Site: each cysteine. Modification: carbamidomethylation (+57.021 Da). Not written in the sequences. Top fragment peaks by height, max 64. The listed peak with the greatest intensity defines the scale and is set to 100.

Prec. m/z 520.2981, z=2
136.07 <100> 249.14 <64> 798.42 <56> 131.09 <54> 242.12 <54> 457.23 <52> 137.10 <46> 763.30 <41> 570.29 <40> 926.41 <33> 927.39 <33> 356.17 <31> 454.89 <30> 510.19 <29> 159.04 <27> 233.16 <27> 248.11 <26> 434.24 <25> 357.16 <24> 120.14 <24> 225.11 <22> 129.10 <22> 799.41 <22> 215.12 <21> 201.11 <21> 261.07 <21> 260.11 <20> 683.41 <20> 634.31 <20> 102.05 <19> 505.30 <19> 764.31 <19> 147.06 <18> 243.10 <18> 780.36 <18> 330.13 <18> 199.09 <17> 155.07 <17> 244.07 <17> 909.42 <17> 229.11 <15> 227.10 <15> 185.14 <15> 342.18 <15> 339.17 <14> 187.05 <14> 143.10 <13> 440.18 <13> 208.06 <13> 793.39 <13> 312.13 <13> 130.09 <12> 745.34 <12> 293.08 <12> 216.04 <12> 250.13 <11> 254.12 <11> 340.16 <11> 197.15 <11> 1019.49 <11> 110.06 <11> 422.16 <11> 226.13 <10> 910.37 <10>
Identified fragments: 155.07 y1, 356.17 y3, 457.23 y4, 229.11 y4++, 570.29 y5, 683.41 y6, 342.18 y6++, 798.42 y7, 926.41 y8, 357.16 b3, 440.18 y4-NH3, 909.42 y8-NH3, 225.11 b2-NH3 or y2-NH3, 242.12 y2 or b2, 339.17 b3-H2O or y3-NH3, 780.36 b7-H2O or y7-H2O, 799.41 y7 13C, 910.37 y8-NH3 13C
Peptide candidates:
1. LQDILTNSK[+8.0142], 99%
Modifications: a heavy SILAC label on K9; Chemical formula: C38[13C]6H78N10[15N]2O16; Theoretical neutral mass: 1038.5801 Da; Precursor error: +1.5 ppm; Matched intensity: 32%; Protein's organism: Homo sapiens; Neutral mass: 1038.582 Da

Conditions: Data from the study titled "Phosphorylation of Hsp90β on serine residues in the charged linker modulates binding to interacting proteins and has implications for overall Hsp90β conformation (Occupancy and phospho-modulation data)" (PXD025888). The sample was taken from Homo sapiens. Instrument = Orbitrap Fusion. Expect fragment mass errors of up to 0.5 m/z.